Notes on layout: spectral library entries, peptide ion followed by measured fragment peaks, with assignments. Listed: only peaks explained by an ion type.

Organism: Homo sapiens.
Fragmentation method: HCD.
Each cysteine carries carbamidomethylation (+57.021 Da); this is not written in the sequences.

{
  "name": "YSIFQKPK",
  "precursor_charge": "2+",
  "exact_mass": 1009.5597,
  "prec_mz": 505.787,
  "MZ": [120.081,129.102,136.076,147.113,173.128,201.123,223.107,226.155,233.092,233.164,244.165,251.102,257.161,261.159,276.134,324.199,346.176,348.191,372.260,380.740,389.218,404.229,424.255,482.310,483.295,497.279,500.320,647.386,760.471,847.502],
  "abundance": [20,23,100,5,17,8,43,11,10,9,28,30,8,7,38,5,15,4,19,7,9,8,10,9,7,5,20,80,35,36],
  "label": ["immonium F","y1-H2O","immonium Y","y1","int. SI-CO","int. SI","a2","y2-H2O","b2-H2O","int. IF-CO","y2","b2","int. QK","int. IF","int. FQ","y5^2+","b3-H2O","int. SIF","y3","y6^2+","int. IFQ","int. FQK","y7^2+","y4-H2O","y4-NH3","precursor-NH3^2+","y4","y5","y6","y7"]
}
Confidence: near certain, 99%

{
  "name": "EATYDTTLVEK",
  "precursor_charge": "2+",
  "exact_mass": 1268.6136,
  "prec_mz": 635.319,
  "MZ": [102.055,129.102,130.086,136.076,147.113,173.092,183.076,185.165,201.087,213.159,237.123,258.144,265.118,276.154,279.098,284.124,302.135,375.225,380.144,431.211,488.308,589.352,690.404,787.424,805.430,968.492],
  "abundance": [19,26,20,100,41,37,23,7,23,18,39,19,13,24,12,23,7,24,14,6,14,18,44,10,81,36],
  "label": ["a1","y1-H2O","y1-NH3","immonium Y","y1","a2","b2-H2O","int. LV-CO","b2","int. LV","int. TY-CO","y2-H2O","int. TY","y2","int. YD","b3-H2O","b3","y3","int. TYD","int. DTTL","y4","y5","y6","y7-H2O","y7","y8"]
}
Confidence: very likely, 90%

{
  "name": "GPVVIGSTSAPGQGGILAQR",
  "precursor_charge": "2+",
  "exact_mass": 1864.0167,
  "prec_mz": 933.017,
  "MZ": [155.081,226.155,254.149,303.176,325.223,353.219,438.307,466.302,714.424,851.462,869.468,996.557,1067.595,1154.636,1255.683,1342.693,1399.725,1512.801],
  "abundance": [13,9,27,4,21,26,20,13,12,5,4,100,25,32,18,11,50,20],
  "label": ["b2","a3","b3","y2","a4","b4","a5","b5","y7","b10-H2O","b10","y10","y11","y12","y13","y14","y15","y16"]
}
Confidence: near certain, 99%

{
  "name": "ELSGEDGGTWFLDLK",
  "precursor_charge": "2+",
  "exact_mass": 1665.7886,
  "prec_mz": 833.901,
  "MZ": [129.102,130.086,145.061,147.113,159.091,187.071,215.139,225.123,243.133,256.093,260.196,274.102,302.097,312.155,369.174,375.223,488.307,635.376,821.455,922.508,979.521,1036.542,1151.573,1262.606,1337.635,1424.671],
  "abundance": [9,9,6,25,5,22,100,9,24,7,44,33,6,28,16,44,37,45,32,7,29,44,69,8,21,31],
  "label": ["y1-H2O","y1-NH3","int. SG","y1","immonium W","int. GE","a2","b2-H2O","b2","int. SGE-H2O","y2","int. SGE","int. GED","b3-H2O","b4-H2O","y3","y4","y5","y6","y7","y8","y9","y10","y11-H2O","y12","y13"]
}
Confidence: near certain, 99%